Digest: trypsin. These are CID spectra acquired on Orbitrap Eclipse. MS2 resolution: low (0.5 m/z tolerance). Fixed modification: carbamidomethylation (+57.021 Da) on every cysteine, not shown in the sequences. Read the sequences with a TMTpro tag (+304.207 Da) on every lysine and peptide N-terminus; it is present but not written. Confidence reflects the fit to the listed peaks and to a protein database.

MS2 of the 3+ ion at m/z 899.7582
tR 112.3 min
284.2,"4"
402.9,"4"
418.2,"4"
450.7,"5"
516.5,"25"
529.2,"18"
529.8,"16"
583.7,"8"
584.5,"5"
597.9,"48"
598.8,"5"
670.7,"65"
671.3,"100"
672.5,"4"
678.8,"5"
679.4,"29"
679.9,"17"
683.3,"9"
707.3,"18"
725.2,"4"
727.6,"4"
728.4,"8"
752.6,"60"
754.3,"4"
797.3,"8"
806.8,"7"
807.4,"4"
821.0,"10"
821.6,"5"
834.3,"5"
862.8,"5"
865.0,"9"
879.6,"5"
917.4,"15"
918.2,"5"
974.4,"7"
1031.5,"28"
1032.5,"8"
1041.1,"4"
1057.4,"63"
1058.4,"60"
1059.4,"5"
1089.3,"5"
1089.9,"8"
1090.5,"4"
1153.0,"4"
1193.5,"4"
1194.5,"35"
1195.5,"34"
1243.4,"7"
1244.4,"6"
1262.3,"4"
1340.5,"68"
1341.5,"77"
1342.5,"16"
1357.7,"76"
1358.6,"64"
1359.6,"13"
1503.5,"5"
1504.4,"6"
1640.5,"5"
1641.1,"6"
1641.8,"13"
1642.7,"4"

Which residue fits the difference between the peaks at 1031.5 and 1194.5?
Delta = 163.0; match: tyrosine (Y) (residue mass 163.1).

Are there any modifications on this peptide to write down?
No.

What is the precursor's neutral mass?
Subtract 1.00728 from the m/z and multiply the result by 3: 2696.253 Da.

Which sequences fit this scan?
ICEPLGGYYPWPYNYQGCR
Certainty: 99%
Also possible: none in contention

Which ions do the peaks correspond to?
683.3 y(5); 797.3 y(6) +N; 1057.4 y(8) +PY; 529.2 y(8)^2; 1243.4 y(9) +W; 1340.5 y(10) +P; 670.7 y(10)^2; 1503.5 y(11) +Y; 752.6 y(11)^2; 834.3 y(12)^2 +Y; 862.8 y(13)^2 +G; 418.2 b(1) +I; 707.3 b(3) +CE; 917.4 b(5) +PL; 974.4 b(6) +G; 1031.5 b(7) +G; 516.5 b(7)^2; 1194.5 b(8) +Y; 597.9 b(8)^2; 1357.7 b(9) +Y; 821.0 b(11)^2 +PW; 679.4 a(3) or b(9)^2; 1032.5 b(7) M+1; 1244.4 y(9) M+1; 1358.6 b(9) M+1; 1504.4 y(11) M+1